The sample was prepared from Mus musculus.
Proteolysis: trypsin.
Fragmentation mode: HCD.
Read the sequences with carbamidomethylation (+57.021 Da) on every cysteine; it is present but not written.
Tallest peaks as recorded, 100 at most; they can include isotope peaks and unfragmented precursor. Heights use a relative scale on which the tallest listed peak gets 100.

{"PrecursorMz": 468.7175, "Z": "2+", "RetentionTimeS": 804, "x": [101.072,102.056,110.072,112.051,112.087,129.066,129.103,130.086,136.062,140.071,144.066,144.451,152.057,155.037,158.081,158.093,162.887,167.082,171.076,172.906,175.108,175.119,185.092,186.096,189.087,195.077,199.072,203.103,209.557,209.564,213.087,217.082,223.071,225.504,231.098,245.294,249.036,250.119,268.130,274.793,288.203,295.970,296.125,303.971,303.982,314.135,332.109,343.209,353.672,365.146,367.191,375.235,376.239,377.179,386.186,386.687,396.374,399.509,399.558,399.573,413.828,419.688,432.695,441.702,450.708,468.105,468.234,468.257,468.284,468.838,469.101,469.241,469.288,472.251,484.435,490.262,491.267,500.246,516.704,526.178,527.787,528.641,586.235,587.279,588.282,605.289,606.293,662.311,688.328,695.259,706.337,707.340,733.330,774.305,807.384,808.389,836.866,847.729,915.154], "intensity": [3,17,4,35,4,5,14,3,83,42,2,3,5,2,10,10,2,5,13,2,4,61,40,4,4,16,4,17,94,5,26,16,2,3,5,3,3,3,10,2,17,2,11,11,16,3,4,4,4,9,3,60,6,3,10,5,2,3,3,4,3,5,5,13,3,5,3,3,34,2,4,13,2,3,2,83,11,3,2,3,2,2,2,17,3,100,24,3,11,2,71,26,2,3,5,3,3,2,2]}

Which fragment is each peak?
m/z 175.12: y1 +R
m/z 288.20: y2 +L
m/z 375.24: y3 +S
m/z 490.26: y4 +D
m/z 605.29: y5 +D
m/z 706.34: y6 +T
m/z 353.67: y6++
m/z 807.38: y7 +T
m/z 231.10: b2 +ET
m/z 158.09: y1-NH3
m/z 472.25: y4-H2O
m/z 587.28: y5-H2O
m/z 688.33: y6-H2O
m/z 213.09: b2-H2O
m/z 314.14: b3-H2O
m/z 102.06: a1
m/z 203.10: a2
m/z 189.09: int(TD-CO)
m/z 199.07: int(TD-H2O)
m/z 217.08: int(TD)
m/z 332.11: int(TDD)
m/z 112.09: imm R-NH3
m/z 376.24: y3 M+1
m/z 491.27: y4 M+1
m/z 588.28: y5-H2O M+1
m/z 606.29: y5 M+1
m/z 707.34: y6 M+1
m/z 808.39: y7 M+1

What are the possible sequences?
ETTDDSLR (near certain)